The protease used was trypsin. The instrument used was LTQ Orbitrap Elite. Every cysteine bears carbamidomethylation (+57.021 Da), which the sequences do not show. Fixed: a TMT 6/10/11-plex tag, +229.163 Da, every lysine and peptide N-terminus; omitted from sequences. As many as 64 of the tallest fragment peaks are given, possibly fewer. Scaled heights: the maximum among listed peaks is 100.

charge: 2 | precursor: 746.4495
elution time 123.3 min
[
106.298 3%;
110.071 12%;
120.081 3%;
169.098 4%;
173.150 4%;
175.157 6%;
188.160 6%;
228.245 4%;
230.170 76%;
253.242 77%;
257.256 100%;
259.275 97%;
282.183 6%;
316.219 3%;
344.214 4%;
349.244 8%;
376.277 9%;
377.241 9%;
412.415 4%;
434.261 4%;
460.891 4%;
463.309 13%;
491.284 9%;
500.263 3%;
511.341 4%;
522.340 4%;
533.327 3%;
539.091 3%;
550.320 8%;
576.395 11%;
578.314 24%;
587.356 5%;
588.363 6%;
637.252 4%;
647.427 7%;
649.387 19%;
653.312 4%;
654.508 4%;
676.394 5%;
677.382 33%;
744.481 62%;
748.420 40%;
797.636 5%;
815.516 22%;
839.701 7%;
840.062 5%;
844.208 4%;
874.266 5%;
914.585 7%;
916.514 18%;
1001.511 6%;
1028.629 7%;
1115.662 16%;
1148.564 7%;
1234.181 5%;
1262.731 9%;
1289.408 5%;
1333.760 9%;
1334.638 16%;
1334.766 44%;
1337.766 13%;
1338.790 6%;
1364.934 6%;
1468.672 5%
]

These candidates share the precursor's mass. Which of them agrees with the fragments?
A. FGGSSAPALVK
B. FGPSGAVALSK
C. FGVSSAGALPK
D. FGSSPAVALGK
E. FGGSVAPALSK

E, that is, FGGSVAPALSK.

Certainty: near certain
Fragment ions:
ion	m/z
cleaved tag	230.170
y(5)	744.481
b(6)	748.420
b(5)	677.382
b(4)	578.314
y(6)	815.516
a(5)	649.387
b(8)	916.514
y(10)	1115.662
y(2)	463.309
y(3)	576.395
y(1)	376.277
b(1)	377.241
b(3)	491.284
a(4)	550.320
a(1)	349.244
y(4)	647.427
y(7)	914.585
internal PAL	282.183
b(2)	434.261
immonium F	120.081